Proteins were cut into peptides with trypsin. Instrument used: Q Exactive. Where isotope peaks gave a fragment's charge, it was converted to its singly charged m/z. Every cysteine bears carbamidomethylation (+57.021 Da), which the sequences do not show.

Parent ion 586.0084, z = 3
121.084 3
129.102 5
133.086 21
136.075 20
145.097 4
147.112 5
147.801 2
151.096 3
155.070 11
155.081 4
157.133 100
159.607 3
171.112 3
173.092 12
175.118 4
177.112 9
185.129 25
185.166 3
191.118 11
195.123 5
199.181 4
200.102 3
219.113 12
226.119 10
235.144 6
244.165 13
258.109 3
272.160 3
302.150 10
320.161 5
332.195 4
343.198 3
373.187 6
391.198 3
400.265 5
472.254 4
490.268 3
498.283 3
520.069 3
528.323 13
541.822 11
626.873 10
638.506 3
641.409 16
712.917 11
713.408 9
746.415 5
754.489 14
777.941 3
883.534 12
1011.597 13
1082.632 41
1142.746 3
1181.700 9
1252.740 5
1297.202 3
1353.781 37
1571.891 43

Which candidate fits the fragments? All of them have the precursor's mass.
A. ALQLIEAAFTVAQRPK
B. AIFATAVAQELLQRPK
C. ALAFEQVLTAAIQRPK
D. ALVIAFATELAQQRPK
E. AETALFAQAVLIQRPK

B, i.e. AIFATAVAQELLQRPK.

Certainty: 99%
Fragment annotation:
| m/z | ion |
|---|---|
| 129.102 | y1-H2O |
| 145.097 | internal AT-CO |
| 147.112 | y1 |
| 155.081 | internal AT-H2O |
| 157.133 | a2 |
| 171.112 | internal AV |
| 173.092 | internal AT |
| 185.129 | b2 |
| 191.118 | internal FA-CO |
| 200.102 | internal AQ |
| 219.113 | internal FA |
| 244.165 | y2 |
| 258.109 | internal QE |
| 272.160 | internal TAV |
| 302.150 | internal FAT-H2O |
| 320.161 | internal FAT |
| 332.195 | b3 |
| 343.198 | internal ATAV |
| 391.198 | internal FATA |
| 400.265 | y3 |
| 528.323 | y4 |
| 541.822 | y9^2 |
| 626.873 | y11^2 |
| 641.409 | y5 |
| 712.917 | y13^2 |
| 754.489 | y6 |
| 777.941 | y14-NH3^2 |
| 883.534 | y7 |
| 1011.597 | y8 |
| 1082.632 | y9 |
| 1181.700 | y10 |
| 1252.740 | y11 |
| 1353.781 | y12 |
| 1571.891 | y14 |